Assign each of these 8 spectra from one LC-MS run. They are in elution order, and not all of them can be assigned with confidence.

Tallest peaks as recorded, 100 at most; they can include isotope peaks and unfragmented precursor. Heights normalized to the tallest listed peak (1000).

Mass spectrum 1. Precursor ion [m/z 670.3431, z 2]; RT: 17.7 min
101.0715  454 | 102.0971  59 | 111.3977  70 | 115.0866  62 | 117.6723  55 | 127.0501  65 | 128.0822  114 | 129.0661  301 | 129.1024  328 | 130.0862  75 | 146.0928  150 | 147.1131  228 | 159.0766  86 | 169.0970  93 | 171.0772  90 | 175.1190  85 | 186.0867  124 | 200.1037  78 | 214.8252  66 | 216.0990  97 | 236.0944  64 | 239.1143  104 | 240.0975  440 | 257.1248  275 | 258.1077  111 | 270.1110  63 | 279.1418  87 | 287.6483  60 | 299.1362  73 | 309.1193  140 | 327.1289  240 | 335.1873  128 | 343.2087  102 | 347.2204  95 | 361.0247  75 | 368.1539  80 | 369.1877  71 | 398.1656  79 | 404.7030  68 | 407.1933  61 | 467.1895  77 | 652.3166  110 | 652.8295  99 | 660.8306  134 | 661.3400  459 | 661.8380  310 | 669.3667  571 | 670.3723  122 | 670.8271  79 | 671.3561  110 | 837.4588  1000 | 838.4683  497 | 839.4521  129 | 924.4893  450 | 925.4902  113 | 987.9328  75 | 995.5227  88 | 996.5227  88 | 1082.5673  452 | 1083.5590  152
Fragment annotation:
175.1190 y1 +R
343.2087 y3 +PA
335.1873 y7^2
837.4588 y9 +PA
924.4893 y10 +S
995.5227 y11 +A
1082.5673 y12 +S
257.1248 b2 +QQ
239.1143 b2-H2O
240.0975 b2-NH3
327.1289 b3-NH3
398.1656 b4-NH3
101.0715 a1
660.8306 precursor-H2O^2
159.0766 int. SA
169.0970 int. PA
216.0990 int. QS
838.4683 y9 iso1
925.4902 y10 iso1
996.5227 y11 iso1
Shortlist:
- QQSASPAPSAAPAR selected as M+1 (99%)

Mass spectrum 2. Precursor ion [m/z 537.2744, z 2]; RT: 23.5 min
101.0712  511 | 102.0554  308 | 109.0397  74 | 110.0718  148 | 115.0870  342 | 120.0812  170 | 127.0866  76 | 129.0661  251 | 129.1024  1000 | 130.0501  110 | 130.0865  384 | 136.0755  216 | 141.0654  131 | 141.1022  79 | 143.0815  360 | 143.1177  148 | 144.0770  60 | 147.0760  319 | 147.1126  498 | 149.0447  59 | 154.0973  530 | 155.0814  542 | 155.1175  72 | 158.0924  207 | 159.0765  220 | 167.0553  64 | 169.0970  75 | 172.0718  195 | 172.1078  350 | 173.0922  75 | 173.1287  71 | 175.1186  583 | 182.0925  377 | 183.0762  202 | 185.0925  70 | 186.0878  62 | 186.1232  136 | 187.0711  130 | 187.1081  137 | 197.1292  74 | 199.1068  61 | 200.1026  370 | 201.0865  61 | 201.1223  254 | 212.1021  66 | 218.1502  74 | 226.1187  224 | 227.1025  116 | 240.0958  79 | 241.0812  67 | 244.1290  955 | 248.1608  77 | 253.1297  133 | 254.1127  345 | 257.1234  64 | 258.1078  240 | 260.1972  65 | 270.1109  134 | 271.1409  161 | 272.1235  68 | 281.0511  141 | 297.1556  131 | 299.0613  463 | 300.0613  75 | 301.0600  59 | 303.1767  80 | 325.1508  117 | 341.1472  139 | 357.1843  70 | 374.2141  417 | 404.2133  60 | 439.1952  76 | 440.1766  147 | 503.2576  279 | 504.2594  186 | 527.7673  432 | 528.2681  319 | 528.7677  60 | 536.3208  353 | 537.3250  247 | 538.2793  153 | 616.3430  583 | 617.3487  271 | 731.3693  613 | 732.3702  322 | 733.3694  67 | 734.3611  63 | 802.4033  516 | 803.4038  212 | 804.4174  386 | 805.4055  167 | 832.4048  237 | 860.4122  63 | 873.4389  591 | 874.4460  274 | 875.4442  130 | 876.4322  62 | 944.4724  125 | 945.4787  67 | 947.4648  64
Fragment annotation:
175.1186 y1 +R
303.1767 y2 +Q
374.2141 y3 +A
503.2576 y4 +E
616.3430 y5 +L
731.3693 y6 +D
802.4033 y7 +A
873.4389 y8 +A
944.4724 y9 +A
200.1026 b2 +QA
271.1409 b3 +A
158.0924 y1-NH3
357.1843 y3-NH3
182.0925 b2-H2O
183.0762 b2-NH3
253.1297 b3-H2O
254.1127 b3-NH3
325.1508 b4-NH3
439.1952 b5-H2O
440.1766 b5-NH3
101.0712 a1
172.1078 a2
527.7673 precursor-H2O^2
258.1078 int. AAD
102.0554 immonium E
504.2594 y4 iso1
528.2681 precursor-H2O^2 iso1
528.7677 precursor-H2O^2 iso2
617.3487 y5 iso1
732.3702 y6 iso1
733.3694 y6 iso2
803.4038 y7 iso1
874.4460 y8 iso1
875.4442 y8 iso2
945.4787 y9 iso1
Shortlist:
- QAAADLEAQR selected as M+1 (99%)

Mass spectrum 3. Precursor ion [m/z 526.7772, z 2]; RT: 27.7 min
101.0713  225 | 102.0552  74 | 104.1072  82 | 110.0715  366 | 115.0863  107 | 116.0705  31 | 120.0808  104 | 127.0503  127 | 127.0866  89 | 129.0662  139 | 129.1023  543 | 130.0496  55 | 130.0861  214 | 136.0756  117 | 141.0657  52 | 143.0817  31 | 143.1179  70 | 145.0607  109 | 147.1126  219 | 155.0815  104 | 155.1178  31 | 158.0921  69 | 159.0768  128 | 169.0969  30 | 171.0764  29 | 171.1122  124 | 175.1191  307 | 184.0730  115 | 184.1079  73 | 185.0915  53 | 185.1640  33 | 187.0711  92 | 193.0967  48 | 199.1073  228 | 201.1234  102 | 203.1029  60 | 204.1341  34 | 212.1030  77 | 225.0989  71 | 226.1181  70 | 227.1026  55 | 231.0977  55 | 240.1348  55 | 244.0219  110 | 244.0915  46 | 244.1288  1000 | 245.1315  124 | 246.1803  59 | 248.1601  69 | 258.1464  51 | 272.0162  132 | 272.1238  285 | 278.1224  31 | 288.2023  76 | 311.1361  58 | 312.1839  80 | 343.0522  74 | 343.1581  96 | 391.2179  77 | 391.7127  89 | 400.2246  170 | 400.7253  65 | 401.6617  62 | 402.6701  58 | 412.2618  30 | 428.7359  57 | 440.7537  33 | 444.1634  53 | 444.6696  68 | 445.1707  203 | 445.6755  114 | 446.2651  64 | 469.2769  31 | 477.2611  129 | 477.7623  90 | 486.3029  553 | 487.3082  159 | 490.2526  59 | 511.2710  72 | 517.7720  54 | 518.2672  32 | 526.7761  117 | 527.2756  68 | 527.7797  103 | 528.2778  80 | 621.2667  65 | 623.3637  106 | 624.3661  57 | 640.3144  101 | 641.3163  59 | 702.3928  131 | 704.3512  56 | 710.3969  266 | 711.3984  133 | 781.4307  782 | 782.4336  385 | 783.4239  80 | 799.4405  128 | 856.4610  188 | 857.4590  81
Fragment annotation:
175.1191 y1 +R
288.2023 y2 +L
486.3029 y4 +PT
623.3637 y5 +H
312.1839 y5^2
710.3969 y6 +S
781.4307 y7 +A
391.2179 y7^2
440.7537 y8^2 +V
272.1238 b2 +(+57.02)-DV
343.1581 b3 +A
158.0921 y1-NH3
469.2769 y4-NH3
145.0607 a1
244.1288 a2
517.7720 precursor-H2O^2
518.2672 precursor-NH3^2
526.7761 precursor^2
240.1348 int. VAS-H2O
258.1464 int. VAS
110.0715 immonium H
245.1315 a2 iso1
487.3082 y4 iso1
527.2756 precursor^2 iso1
624.3661 y5 iso1
711.3984 y6 iso1
782.4336 y7 iso1
Shortlist:
- (+57.02)-DVASHPTLR (70%)
- D(+57.02)VASHPTLR (20%)

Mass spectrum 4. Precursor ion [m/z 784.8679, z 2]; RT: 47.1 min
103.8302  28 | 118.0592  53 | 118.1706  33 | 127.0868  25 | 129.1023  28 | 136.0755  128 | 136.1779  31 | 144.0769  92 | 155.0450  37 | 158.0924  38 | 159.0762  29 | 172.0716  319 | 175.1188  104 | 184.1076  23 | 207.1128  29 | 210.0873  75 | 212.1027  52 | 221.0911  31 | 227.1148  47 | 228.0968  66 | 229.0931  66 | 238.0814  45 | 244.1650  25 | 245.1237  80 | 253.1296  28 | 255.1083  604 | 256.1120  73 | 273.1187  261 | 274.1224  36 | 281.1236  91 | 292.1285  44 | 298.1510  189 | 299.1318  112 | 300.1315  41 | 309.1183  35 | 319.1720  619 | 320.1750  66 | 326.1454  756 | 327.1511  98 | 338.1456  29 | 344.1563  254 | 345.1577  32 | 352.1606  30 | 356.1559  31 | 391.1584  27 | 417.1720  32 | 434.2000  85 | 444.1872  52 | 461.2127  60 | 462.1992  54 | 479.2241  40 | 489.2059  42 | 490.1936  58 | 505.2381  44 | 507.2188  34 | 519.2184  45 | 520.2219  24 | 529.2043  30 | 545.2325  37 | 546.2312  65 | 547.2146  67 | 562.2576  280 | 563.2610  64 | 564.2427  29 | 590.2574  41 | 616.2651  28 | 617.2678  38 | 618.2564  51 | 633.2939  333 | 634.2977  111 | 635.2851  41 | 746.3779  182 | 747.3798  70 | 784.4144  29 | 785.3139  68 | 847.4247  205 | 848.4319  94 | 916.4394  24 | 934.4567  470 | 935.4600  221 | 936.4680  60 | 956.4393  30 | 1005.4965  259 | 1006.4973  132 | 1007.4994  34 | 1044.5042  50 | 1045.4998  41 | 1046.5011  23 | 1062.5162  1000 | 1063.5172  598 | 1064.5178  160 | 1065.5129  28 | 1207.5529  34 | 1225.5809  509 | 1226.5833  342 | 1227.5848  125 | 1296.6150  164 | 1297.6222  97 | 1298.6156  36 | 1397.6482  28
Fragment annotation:
175.1188 y1 +R
319.1720 y3 +GS
434.2000 y4 +D
505.2381 y5 +A
562.2576 y6 +G
633.2939 y7 +A
746.3779 y8 +L
847.4247 y9 +T
934.4567 y10 +S
1005.4965 y11 +A
1062.5162 y12 +G
1225.5809 y13 +Y
1296.6150 y14 +A
172.0716 b2 +(+57.02)-GG
273.1187 b3 +T
344.1563 b4 +A
507.2188 b5 +Y
564.2427 b6 +G
158.0924 y1-NH3
417.1720 y4-NH3
545.2325 y6-NH3
616.2651 y7-NH3
916.4394 y10-H2O
1044.5042 y12-H2O
255.1083 b3-H2O
326.1454 b4-H2O
489.2059 b5-H2O
546.2312 b6-H2O
617.2678 b7-H2O
144.0769 a2
245.1237 a3
479.2241 a5
159.0762 int. GT
221.0911 int. YG
292.1285 int. AYG
136.0755 immonium Y
256.1120 b3-H2O iso1
274.1224 b3 iso1
320.1750 y3 iso1
327.1511 b4-H2O iso1
345.1577 b4 iso1
563.2610 y6 iso1
634.2977 y7 iso1
747.3798 y8 iso1
848.4319 y9 iso1
935.4600 y10 iso1
936.4680 y10 iso2
1006.4973 y11 iso1
1007.4994 y11 iso2
1045.4998 y12-H2O iso1
1046.5011 y12-H2O iso2
1063.5172 y12 iso1
1064.5178 y12 iso2
1065.5129 y12 iso3
1226.5833 y13 iso1
1227.5848 y13 iso2
1297.6222 y14 iso1
1298.6156 y14 iso2
Shortlist:
- (+57.02)-GGTAYGASTLAGADGSR (35%)
- another sequence or form (65%)

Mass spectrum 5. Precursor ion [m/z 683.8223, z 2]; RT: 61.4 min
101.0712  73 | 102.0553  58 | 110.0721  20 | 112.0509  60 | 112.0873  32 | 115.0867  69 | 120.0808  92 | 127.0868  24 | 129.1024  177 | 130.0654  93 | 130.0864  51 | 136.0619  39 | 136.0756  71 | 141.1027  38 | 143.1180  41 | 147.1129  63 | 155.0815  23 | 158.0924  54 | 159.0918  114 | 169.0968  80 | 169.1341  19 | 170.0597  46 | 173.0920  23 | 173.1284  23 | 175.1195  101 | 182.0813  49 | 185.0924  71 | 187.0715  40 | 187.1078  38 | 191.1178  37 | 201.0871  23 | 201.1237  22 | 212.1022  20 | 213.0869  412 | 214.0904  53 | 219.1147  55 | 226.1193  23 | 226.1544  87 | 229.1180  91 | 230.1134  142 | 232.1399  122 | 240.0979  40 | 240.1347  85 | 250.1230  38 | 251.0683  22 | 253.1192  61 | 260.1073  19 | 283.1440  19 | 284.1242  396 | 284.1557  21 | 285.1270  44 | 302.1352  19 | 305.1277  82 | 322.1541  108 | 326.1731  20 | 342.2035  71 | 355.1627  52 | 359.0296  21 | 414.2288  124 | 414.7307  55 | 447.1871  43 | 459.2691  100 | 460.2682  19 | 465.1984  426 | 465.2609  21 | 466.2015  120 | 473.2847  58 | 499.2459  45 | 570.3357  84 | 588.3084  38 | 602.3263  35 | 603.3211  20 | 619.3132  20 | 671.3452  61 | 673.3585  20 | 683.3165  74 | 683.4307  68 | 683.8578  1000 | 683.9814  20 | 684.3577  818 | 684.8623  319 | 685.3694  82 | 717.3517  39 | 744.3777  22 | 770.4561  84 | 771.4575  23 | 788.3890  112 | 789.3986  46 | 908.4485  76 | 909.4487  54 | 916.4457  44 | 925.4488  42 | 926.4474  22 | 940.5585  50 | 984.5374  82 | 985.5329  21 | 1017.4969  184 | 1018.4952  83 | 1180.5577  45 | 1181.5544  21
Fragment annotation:
175.1195 y1 +R
232.1399 y2 +G
588.3084 y5 +LQN(+0.98)
717.3517 y6 +E
788.3890 y7 +A
916.4457 y8 +Q
1017.4969 y9 +T
1180.5577 y10 +Y
158.0924 y1-NH3
322.1541 a2
101.0712 immonium Q
102.0553 immonium E
112.0873 immonium R-NH3
136.0756 immonium Y
159.0918 immonium W
789.3986 y7 iso1
1018.4952 y9 iso1
1181.5544 y10 iso1
Shortlist:
- WYTQAELQN(+0.98)GR (95%)
- WYTQAELQ(+0.98)NGR (5%)

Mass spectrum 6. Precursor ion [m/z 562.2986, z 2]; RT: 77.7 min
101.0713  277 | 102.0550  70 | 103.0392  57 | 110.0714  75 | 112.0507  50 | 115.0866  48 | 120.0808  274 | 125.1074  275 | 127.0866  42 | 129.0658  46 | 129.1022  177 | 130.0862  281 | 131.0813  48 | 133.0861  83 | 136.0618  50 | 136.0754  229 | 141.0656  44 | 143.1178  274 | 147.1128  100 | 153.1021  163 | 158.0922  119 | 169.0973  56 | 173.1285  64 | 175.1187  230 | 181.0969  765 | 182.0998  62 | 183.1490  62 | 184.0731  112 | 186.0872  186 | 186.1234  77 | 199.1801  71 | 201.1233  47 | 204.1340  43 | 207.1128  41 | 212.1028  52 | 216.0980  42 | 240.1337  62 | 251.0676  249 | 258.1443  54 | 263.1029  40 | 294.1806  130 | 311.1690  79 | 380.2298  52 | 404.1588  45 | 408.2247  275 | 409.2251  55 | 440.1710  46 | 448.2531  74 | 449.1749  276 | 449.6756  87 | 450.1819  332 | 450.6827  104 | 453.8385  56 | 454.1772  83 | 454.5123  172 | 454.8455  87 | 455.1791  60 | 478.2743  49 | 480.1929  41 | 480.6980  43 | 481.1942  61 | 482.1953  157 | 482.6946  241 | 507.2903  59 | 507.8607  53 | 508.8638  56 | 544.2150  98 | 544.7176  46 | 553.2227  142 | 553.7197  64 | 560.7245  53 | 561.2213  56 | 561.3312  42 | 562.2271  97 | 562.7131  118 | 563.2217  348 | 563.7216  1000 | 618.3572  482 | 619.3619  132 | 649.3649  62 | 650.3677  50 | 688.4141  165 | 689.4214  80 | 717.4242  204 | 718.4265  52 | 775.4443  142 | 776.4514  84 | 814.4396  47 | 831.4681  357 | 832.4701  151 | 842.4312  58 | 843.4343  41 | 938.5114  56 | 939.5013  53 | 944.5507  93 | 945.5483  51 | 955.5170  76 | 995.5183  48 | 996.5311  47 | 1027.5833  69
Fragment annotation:
175.1187 y1 +R
478.2743 y4 +GFV
688.4141 y6 +PI
775.4443 y7 +S
938.5114 y8 +Y
129.0658 b1 +(+57.02)-A
186.0872 b2 +G
101.0713 a1
158.0922 a2
120.0808 immonium F
136.0754 immonium Y
689.4214 y6 iso1
776.4514 y7 iso1
Shortlist:
- (+57.02)-AGYSPIGFVR (65%)
- another sequence or form (35%)

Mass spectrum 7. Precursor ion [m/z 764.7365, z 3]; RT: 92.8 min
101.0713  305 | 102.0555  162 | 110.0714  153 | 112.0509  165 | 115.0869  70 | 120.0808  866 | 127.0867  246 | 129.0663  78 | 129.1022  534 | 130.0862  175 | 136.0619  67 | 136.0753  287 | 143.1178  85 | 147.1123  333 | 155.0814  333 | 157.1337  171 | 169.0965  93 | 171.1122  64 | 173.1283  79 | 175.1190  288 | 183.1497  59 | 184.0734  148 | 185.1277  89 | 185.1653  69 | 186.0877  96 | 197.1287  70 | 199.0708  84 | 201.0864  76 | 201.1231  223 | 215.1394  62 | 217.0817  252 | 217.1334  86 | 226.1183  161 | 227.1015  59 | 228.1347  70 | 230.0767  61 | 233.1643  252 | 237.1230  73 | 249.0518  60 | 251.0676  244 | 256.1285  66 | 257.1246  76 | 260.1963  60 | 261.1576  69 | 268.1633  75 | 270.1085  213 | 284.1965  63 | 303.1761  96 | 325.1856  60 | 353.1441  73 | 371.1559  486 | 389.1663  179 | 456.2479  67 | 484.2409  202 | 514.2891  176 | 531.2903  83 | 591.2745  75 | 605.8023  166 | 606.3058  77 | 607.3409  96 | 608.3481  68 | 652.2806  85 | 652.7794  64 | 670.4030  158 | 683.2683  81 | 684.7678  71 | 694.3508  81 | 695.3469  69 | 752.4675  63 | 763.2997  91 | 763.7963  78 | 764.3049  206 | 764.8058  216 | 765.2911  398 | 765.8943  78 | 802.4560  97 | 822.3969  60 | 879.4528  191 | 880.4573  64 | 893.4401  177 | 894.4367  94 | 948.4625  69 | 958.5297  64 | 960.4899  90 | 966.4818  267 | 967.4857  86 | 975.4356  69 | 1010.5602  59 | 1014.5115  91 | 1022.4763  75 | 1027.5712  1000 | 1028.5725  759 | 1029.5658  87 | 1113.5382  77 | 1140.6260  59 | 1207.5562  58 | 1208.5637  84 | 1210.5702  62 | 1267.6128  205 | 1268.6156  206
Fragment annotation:
175.1190 y1 +R
303.1761 y2 +Q
531.2903 y4 +EV
694.3508 y5 +Y
822.3969 y6 +Q
893.4401 y7 +A
1022.4763 y8 +E
1207.5562 y10 +GQ
185.1277 b2 +AL
284.1965 b3 +V
752.4675 b8
1140.6260 b12
157.1337 a2
101.0713 immonium Q
102.0555 immonium E
136.0753 immonium Y
894.4367 y7 iso1
1208.5637 y10 iso1
Shortlist:
- ALVKPGSVIAM(+15.99)GQEAQYEVQR selected as M+2 (90%)

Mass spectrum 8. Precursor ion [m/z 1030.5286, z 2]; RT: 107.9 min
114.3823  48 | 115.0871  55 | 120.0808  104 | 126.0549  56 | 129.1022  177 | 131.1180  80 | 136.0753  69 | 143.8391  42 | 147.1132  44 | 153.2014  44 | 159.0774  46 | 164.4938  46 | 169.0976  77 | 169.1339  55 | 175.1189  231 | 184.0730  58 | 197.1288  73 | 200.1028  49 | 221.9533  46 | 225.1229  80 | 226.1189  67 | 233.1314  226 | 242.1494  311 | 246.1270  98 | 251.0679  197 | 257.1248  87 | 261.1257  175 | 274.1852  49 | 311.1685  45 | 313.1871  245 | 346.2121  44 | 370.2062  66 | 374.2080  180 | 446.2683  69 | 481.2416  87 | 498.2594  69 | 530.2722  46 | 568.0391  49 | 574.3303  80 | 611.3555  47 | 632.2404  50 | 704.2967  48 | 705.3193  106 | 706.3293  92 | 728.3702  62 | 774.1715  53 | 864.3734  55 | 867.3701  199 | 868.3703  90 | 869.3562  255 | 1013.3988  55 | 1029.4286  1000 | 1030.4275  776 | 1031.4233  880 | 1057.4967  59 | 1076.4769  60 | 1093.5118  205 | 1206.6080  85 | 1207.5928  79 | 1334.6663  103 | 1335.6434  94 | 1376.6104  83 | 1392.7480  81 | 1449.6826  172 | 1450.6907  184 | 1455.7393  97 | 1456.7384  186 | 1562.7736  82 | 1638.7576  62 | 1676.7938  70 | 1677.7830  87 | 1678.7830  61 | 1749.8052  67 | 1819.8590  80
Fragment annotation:
175.1189 y1 +R
274.1852 y2 +V
446.2683 y4 +AT
574.3303 y5 +Q
1093.5118 y9
1206.6080 y10 +L
1334.6663 y11 +Q
1449.6826 y12 +D
1562.7736 y13 +L
1676.7938 y14 +N
242.1494 b2 +LQ
313.1871 b3 +A
498.2594 b5 +AN
611.3555 b6 +L
1076.4769 y9-NH3
225.1229 b2-NH3
481.2416 b5-NH3
257.1248 int. AAN
370.2062 int. AANL
120.0808 immonium F
1450.6907 y12 iso1
1677.7830 y14 iso1
1678.7830 y14 iso2
Shortlist:
- LQAANLDQLN(+0.98)QFEQATVR (50%)
- LQAANLDQLNQ(+0.98)FEQATVR (45%)

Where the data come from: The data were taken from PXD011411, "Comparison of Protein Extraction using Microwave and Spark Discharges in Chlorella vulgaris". The biological material was derived from Chlorella vulgaris. Sample conditions: material: whole cells; treatment: spark discharge; extract: pellet; time: directly processed. The proteins were cleaved with trypsin. Recorded with HCD fragmentation (instrument: Q Exactive).